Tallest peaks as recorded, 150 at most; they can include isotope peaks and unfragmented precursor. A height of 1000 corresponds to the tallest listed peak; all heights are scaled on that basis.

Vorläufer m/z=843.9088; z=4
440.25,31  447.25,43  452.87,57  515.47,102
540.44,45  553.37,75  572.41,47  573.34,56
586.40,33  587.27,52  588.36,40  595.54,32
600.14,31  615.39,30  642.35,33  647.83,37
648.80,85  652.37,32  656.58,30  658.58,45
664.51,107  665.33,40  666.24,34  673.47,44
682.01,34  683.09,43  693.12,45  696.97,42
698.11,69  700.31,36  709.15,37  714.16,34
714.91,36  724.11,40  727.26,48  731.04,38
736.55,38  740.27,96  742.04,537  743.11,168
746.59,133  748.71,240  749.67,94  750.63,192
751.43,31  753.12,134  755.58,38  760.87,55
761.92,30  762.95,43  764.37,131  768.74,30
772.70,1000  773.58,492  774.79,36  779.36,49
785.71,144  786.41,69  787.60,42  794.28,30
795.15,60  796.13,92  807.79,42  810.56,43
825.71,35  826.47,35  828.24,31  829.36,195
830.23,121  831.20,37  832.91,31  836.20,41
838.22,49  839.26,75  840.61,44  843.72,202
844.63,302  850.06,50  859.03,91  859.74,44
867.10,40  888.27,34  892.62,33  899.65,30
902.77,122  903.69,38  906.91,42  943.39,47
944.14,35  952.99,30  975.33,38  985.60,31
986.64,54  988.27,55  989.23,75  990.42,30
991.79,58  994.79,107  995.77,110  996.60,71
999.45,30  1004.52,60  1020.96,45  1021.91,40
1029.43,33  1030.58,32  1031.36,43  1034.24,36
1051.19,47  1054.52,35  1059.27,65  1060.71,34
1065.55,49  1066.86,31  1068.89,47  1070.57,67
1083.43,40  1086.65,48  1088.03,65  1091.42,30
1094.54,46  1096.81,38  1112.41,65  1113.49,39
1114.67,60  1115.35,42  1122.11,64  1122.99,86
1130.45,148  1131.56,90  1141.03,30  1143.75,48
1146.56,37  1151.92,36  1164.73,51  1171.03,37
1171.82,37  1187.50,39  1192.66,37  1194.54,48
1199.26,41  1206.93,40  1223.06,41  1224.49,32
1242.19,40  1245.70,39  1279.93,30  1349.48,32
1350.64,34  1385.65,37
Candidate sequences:
1. TVGEQENGDEAPGVWM[+15.9949]IPTSDPAANLHPAKPK [high, 85%]
Molecular formula: C146H226N40O50S; Calculated monoisotopic mass: 3371.6092 Da; Mass error: -0.9 ppm; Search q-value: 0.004; Species: Homo sapiens; Residues the ladder does not order: T1-A11, P12-V14, I17-D21, P22-H27, P28-K32
Assigned peaks:
y5	540.44
b7-18	740.27
y21(3+)	748.71
y16(2+)	829.36
b16(2+)	859.03
y17(2+)	902.77
y18(2+)	995.77
b11	1130.45
b11 M+1	1131.56
y11	1143.75

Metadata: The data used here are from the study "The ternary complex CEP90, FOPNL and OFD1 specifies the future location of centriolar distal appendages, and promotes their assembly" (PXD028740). Sample source (organism): Homo sapiens. Recorded for this sample: strain: HEK293 Flp-In T-REx; material: centrosome-nucleus complexes; extract: streptavidin pull-down (BioID). enzyme=trypsin. Instrument: Orbitrap Fusion, CID. Low-resolution MS/MS; allow 0.5 m/z on fragment masses.